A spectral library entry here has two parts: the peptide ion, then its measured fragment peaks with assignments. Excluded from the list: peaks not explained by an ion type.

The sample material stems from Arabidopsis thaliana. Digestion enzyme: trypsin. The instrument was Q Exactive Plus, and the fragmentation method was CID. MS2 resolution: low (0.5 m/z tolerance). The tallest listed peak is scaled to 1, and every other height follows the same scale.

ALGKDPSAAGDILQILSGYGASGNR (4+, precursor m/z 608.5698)
346.15 0.539 [y3]
370.40 0.122 [b4]
433.24 0.570 [y4]
485.29 0.085 [b5]
668.51 0.363 [y13²⁺]
669.50 0.888 [b14²⁺ or b7]
724.48 0.345 [y7]
725.75 0.703 [b15²⁺]
740.37 0.283 [b8]
741.35 0.125 [b8 M+1]
749.95 0.569 [y23³⁺]
781.38 0.465 [y8]
782.63 1.000 [y15²⁺ or b16²⁺]
811.20 0.368 [y16²⁺]
817.15 0.092 [b17-H2O²⁺]
826.26 0.286 [b17²⁺]
854.68 0.519 [b18²⁺]
868.46 0.471 [y9 or b10]
936.17 0.234 [b19²⁺]
964.76 0.353 [b20²⁺]
981.53 0.095 [y10]
983.51 0.153 [b11]
1000.39 0.260 [b21²⁺]
Estimated probability: 0.99